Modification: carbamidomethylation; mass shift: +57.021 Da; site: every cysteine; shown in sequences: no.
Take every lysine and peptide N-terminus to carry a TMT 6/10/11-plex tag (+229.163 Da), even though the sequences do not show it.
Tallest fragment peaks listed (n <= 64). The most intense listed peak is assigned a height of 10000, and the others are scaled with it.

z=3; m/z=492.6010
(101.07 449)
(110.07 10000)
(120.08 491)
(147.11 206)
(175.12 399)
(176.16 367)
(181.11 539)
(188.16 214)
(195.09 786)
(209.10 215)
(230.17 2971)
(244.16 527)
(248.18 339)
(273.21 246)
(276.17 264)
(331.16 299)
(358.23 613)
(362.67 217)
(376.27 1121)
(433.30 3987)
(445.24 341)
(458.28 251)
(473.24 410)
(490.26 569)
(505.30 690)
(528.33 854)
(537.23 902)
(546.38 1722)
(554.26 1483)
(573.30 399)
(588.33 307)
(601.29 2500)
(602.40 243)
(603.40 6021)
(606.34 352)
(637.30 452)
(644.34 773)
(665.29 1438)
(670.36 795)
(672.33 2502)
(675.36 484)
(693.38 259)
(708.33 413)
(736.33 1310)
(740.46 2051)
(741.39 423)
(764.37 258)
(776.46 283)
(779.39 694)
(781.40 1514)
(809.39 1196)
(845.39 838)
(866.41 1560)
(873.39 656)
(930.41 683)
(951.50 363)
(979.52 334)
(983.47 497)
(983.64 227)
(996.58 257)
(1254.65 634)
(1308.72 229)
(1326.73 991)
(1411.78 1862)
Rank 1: CM[Oxidation]QAHGIGK (confidence 0.99)
Theoretical neutral mass: 1474.7790 Da
Explained intensity: 69%
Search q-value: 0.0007
Protein: Failed axon connections homolog (NEMVEDRAFT_v1g98829, A7RZI7)
Organism: Nematostella vectensis
Neutral mass: 1474.781 Da
Residues the ladder does not order: C1-M2
Identified fragments:
(101.07 449) "imm(Q)"
(110.07 10000) "imm(H)"
(120.08 491) "n/a"
(147.11 206) "n/a"
(175.12 399) "n/a"
(176.16 367) "n/a"
(181.11 539) "internal AH-CO"
(188.16 214) "n/a"
(195.09 786) "internal HG"
(209.10 215) "internal AH"
(230.17 2971) "tag ion"
(244.16 527) "n/a"
(248.18 339) "n/a"
(273.21 246) "n/a"
(276.17 264) "n/a"
(331.16 299) "n/a"
(358.23 613) "n/a"
(362.67 217) "n/a"
(376.27 1121) "y1"
(433.30 3987) "y2"
(445.24 341) "n/a"
(458.28 251) "n/a"
(473.24 410) "b2-CH4SO"
(490.26 569) "n/a"
(505.30 690) "n/a"
(528.33 854) "n/a"
(537.23 902) "b2"
(546.38 1722) "y3"
(554.26 1483) "n/a"
(573.30 399) "n/a"
(588.33 307) "n/a"
(601.29 2500) "b3-CH4SO"
(602.40 243) "n/a"
(603.40 6021) "y4"
(606.34 352) "n/a"
(637.30 452) "a3"
(644.34 773) "n/a"
(665.29 1438) "b3"
(670.36 795) "n/a"
(672.33 2502) "b4-CH4SO"
(675.36 484) "n/a"
(693.38 259) "n/a"
(708.33 413) "a4"
(736.33 1310) "b4"
(740.46 2051) "y5"
(741.39 423) "n/a"
(764.37 258) "n/a"
(776.46 283) "n/a"
(779.39 694) "n/a"
(781.40 1514) "n/a"
(809.39 1196) "b5-CH4SO"
(845.39 838) "a5"
(866.41 1560) "b6-CH4SO"
(873.39 656) "b5"
(930.41 683) "b6"
(951.50 363) "n/a"
(979.52 334) "n/a"
(983.47 497) "n/a"
(983.64 227) "n/a"
(996.58 257) "n/a"
(1254.65 634) "n/a"
(1308.72 229) "n/a"
(1326.73 991) "n/a"
(1411.78 1862) "n/a"

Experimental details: The sample originates from Nematostella vectensis. Mesoglea decellularized with N-lauryl-sarcosinate and water washes; proteins solubilized in 1 M DTT at 90 °C, TCA precipitated, SP3 trypsin digestion, TMT10plex labelling pooled as TMT9plex, offline high pH RP fractionation, LC-MS/MS on Q Exactive. Conditions of this sample: material: decellularized mesoglea (extracellular matrix). The proteins were cleaved with trypsin. Note that the instrument was Q Exactive.